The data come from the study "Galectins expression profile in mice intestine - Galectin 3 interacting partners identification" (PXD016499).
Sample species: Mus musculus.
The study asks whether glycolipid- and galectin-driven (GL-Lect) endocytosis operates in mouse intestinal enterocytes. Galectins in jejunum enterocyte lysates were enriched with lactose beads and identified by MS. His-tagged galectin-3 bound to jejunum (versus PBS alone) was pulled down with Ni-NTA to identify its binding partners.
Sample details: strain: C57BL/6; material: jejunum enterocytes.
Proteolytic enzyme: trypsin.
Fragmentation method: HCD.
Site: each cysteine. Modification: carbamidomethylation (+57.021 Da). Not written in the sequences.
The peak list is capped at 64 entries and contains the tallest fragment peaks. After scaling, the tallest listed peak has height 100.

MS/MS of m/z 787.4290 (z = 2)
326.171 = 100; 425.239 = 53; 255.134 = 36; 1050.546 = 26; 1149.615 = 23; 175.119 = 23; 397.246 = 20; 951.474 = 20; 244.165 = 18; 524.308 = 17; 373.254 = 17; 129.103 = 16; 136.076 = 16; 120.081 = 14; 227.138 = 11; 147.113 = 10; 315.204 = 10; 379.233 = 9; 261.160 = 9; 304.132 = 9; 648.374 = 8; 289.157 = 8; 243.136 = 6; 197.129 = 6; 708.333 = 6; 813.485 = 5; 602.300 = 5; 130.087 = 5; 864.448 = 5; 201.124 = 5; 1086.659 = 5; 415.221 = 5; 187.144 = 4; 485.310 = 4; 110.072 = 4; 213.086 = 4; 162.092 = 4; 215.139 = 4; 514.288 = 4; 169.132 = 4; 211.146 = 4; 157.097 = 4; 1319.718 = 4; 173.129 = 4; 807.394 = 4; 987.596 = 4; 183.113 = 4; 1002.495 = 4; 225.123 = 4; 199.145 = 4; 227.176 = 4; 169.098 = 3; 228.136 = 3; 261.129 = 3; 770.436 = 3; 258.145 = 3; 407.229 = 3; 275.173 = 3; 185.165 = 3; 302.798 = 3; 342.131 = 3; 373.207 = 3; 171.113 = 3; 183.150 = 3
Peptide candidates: {"(+26.02)-LDAVVVSTDYGLAPK": "90%"}
Precursor mass error: +2.2 ppm; Intensity explained: 65%; Cleavages seen: 11 of 14; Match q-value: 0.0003; Species: Mus musculus; Precursor neutral mass: 1572.843 Da; Order taken from the database: L1-D2, T8-D9, G11-L12
Interpreted peaks:
| m/z | ion |
|---|---|
| 326.171 | b(3) |
| 425.239 | b(4) |
| 255.134 | b(2) |
| 1050.546 | y(10) |
| 1149.615 | y(11) |
| 397.246 | a(4) |
| 951.474 | y(9) |
| 244.165 | y(2) |
| 524.308 | b(5) |
| 129.103 | y(1)-H2O |
| 136.076 | imm. Y |
| 227.138 | a(2) |
| 147.113 | y(1) |
| 315.204 | y(3) |
| 648.374 | y(6) |
| 130.087 | y(1)-NH3 |
| 864.448 | y(8) |
| 485.310 | y(5) |
| 1319.718 | y(13) |
| 199.145 | int VV |
| 169.098 | int AP |
| 407.229 | b(4)-H2O |
| 171.113 | int AV |